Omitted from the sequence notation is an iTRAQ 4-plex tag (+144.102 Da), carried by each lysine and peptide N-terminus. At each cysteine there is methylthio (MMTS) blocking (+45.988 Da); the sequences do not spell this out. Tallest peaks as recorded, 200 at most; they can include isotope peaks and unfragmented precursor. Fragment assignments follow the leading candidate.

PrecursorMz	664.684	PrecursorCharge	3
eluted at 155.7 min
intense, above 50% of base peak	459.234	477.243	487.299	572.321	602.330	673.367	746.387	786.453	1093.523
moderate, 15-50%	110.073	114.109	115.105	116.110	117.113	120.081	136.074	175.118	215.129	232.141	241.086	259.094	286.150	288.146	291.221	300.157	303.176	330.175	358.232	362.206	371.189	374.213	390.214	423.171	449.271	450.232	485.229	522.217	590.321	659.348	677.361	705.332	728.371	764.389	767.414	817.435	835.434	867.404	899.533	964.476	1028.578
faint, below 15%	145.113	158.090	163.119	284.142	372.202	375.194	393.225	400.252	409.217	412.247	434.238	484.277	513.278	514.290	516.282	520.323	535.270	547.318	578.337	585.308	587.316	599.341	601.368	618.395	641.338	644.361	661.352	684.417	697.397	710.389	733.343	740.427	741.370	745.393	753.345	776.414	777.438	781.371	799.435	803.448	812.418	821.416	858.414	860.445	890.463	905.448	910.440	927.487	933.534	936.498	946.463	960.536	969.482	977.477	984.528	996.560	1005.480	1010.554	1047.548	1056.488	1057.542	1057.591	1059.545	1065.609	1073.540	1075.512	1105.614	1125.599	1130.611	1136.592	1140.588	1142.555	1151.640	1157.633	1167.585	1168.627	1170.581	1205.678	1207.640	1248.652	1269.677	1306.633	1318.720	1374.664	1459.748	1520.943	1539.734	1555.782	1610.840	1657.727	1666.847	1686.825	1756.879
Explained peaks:
- 175.118: y1
- 303.176: y3
- 374.213: y4
- 487.299: y5
- 602.330: y6
- 673.367: y7
- 786.453: y8
- 899.533: y9
- 1028.578: y10
- 1157.633: y11
- 232.141: b1
- 390.214: b3
- 477.243: b4
- 590.321: b5
- 677.361: b6
- 764.389: b7
- 835.434: b8
- 964.476: b9
- 1093.523: b10
- 158.090: y1-17
- 286.150: y3-17
- 585.308: y6-17
- 1010.554: y10-18
- 1140.588: y11-17
- 372.202: b3-18
- 459.234: b4-18
- 572.321: b5-18
- 659.348: b6-18
- 746.387: b7-18
- 817.435: b8-18
- 946.463: b9-18
- 1075.512: b10-18
- 259.094: internal-EE
- 300.157: internal-IAD
- 114.109: reporter ion
- 115.105: reporter ion
- 116.110: reporter ion
- 117.113: reporter ion
Peptide call: SSASISSAEEIIADIAAGR (confidence 0.99)
PTMs: only the fixed ones | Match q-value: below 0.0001 | From protein: 3,4-dihydroxy-2-butanone 4-phosphate synthase (ribB, A0A2W1KJP2) | Species: Acidithiobacillus ferrooxidans | Order taken from the database: S2-A3, A17-G18

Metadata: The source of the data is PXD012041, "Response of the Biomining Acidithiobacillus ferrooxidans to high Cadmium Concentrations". The sample was sourced from Acidithiobacillus ferrooxidans ATCC 53993. Cells washed, sonicated; proteins precipitated, reduced (TCEP), alkylated (MMTS), trypsin-digested, iTRAQ 4-plex labelled (114 control, 115 adapted 100 mM CdSO4, 116 75 mM CdSO4 shock), pooled; nanoLC C18 250 min gradient, TripleTOF 5600 IDA. Recorded for this sample: strain: ATCC 53993; material: cells; itraq mix: control (114), adapted to 100 mM CdSO4 (115), 60 min shock in 75 mM CdSO4 (116). Proteolysis was carried out with trypsin. MS instrument: TripleTOF 5600.